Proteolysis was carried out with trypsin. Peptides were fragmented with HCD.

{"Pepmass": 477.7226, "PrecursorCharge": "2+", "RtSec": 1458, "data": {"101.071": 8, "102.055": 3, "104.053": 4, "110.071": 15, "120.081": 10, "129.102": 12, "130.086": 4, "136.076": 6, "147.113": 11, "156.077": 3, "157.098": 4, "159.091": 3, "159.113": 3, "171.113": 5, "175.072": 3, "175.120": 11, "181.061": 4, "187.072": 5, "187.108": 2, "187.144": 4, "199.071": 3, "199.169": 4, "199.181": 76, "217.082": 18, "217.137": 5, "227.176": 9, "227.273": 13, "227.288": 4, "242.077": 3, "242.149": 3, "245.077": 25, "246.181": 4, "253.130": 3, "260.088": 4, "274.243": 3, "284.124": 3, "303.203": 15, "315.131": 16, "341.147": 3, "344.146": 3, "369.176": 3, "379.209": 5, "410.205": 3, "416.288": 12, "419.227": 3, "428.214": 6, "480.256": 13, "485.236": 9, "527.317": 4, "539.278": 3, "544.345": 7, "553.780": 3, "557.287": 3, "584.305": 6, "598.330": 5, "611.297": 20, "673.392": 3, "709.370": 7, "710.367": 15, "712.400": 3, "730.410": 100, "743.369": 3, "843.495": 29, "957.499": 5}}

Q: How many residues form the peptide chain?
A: Number of residues: 8.

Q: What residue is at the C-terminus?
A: That is arginine (R).

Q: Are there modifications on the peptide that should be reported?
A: None.

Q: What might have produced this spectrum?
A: DEVMTGFR
Conf.: 99%
Runners-up: nothing close

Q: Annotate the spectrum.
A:
175.120 → y1
379.209 → y3
480.256 → y4
611.297 → y5
710.367 → y6
245.077 → b2
344.146 → b3
217.082 → a2
102.055 → imm(E)
104.053 → imm(M)
120.081 → imm(F)

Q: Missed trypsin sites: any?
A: Missed sites: 0.

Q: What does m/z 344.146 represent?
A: You are looking at b3 at m/z 344.146, which corresponds to the first 3 residues (DEV), charge 1+.

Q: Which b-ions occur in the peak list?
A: b2 and b3.